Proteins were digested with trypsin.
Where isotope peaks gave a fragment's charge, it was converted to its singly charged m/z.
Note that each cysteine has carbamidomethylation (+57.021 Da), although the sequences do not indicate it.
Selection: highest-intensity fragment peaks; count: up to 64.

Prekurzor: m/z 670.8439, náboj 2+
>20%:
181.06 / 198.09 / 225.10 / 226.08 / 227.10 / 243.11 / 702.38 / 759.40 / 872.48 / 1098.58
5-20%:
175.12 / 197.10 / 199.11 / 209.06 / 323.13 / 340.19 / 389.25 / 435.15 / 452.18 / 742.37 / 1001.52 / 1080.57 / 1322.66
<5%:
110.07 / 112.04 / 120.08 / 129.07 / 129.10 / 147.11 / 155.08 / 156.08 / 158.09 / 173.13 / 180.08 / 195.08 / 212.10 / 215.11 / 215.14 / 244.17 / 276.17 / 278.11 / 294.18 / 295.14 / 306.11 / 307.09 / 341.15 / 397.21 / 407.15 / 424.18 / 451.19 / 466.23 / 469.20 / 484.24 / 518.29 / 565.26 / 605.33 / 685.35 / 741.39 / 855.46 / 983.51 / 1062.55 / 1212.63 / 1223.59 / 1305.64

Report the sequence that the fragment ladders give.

Precursor m/z 670.8439, charge 2+, neutral mass 1339.673 Da.

Reading from the C-terminal end, the y series starts at water plus a proton (19.018):
y1 175.12: +156.10 = R
y2 276.17: +101.05 = T
y3 389.25: +113.08 = L/I
y4 518.29: +129.04 = E
y5 605.33: +87.04 = S
y6 702.38: +97.05 = P
y7 759.40: +57.02 = G
y8 872.48: +113.08 = L/I
y9 1001.52: +129.04 = E
y10 1098.58: +97.06 = P
y11 1212.63: +114.05 = N
From the last y ion to the intact peptide (MH+): 128.05 = Q

b series | from N-terminus | start H+ (1.007):
b2 243.11: +242.10 = a mass that would fit N + Q
b4 469.20: +226.09 = a mass that would fit E + P

The peptide QNPELGPSELTR is the match, with a theoretical mass of 1339.673 Da. The mass differences alone cannot distinguish L from I.

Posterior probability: 99%
Marked peaks: y1+ 175.12 | y2+ 276.17 | y3+ 389.25 | y4+ 518.29 | y5+ 605.33 | y6+ 702.38 | y7+ 759.40 | y8+ 872.48 | y9+ 1001.52 | y10+ 1098.58 | y11+ 1212.63 | b2+ 243.11 | b4+ 469.20 | y1-NH3+ 158.09 | y6-NH3+ 685.35 | y7-H2O+ 741.39 | y7-NH3+ 742.37 | y9-H2O+ 983.51 | y10-H2O+ 1080.57 | b2-H2O+ 225.10 | b2-NH3+ 226.08 | b3-NH3+ 323.13 | b4-H2O+ 451.19 | b4-NH3+ 452.18 | b5-NH3+ 565.26 | a2+ 215.11 | internal GP 155.08 | internal PE-CO 199.11 | internal NP 212.10 | internal LT 215.14 | internal PE 227.10 | internal PEL 340.19 | internal NPE 341.15 | internal PELG 397.21